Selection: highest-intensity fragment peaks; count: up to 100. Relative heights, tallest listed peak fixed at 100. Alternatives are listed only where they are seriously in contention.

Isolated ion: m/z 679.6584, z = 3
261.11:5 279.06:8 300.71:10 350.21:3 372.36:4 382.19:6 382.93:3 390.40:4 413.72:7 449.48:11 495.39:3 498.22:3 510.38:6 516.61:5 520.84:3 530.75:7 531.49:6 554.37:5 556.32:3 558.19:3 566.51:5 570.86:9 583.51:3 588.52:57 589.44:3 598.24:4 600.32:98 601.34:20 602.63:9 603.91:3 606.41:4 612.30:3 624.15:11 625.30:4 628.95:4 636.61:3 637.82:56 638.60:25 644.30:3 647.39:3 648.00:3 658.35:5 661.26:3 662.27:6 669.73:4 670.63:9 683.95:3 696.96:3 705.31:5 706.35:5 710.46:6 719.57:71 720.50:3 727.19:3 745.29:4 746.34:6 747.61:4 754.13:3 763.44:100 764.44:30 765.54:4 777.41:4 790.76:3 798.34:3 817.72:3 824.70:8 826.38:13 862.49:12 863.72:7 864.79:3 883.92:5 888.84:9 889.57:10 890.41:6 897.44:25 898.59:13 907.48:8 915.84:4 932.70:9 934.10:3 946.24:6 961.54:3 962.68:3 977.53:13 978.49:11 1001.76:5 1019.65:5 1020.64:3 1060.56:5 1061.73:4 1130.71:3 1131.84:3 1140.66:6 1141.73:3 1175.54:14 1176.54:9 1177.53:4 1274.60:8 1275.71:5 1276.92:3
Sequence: AHPYEEVAYDVYPLENK, probability 0.99
PTMs: none
Elemental formula: C94H133N21O30
Theoretical neutral mass: 2035.9527 Da
Precursor mass error: +0.3 ppm
Bonds covered: 9 of 16
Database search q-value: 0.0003
Protein match: GTP cyclohydrolase 1 type 2 homolog (HNR31_000261, A0A7V9Z3R7)
Species: Thermaerobacillus caldiproteolyticus
Observed mass: 2035.953 Da
Order taken from the database: A1-E5, E6-V7, P13-L14, N16-K17
Assignments:
  261.11 y2 +NK
  600.32 y5 +PLE
  300.71 y5^2
  763.44 y6 +Y
  862.49 y7 +V
  977.53 y8 +D
  1140.66 y9 +Y
  570.86 y9^2
  606.41 y10^2 +A
  598.24 b5
  826.38 b7 +EV
  897.44 b8 +A
  449.48 b8^2
  1060.56 b9 +Y
  530.75 b9^2
  1175.54 b10 +D
  588.52 b10^2
  1274.60 b11 +V
  637.82 b11^2
  719.57 b12^2 +Y
  824.70 b14^2 +PL
  888.84 b15^2 +E
  601.34 y5 iso1
  764.44 y6 iso1
  898.59 b8 iso1
  1061.73 b9 iso1
  1141.73 y9 iso1
  1176.54 b10 iso1
  1275.71 b11 iso1

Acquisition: Source species: Thermaerobacillus caldiproteolyticus. Sample conditions: strain: 1A02591; material: culture supernatant (secretome); medium: casein medium (0.3% casein, 0.2% yeast extract, artificial seawater, pH 7.5); time: 12 h growth at 55°C; extract: TCA/acetone precipitated proteins, trypsin digest; genome: JAEILW000000000. Cleaved with trypsin. Acquisition: CID on LTQ Orbitrap Elite. The fragment scans are low resolution (about ±0.5 m/z).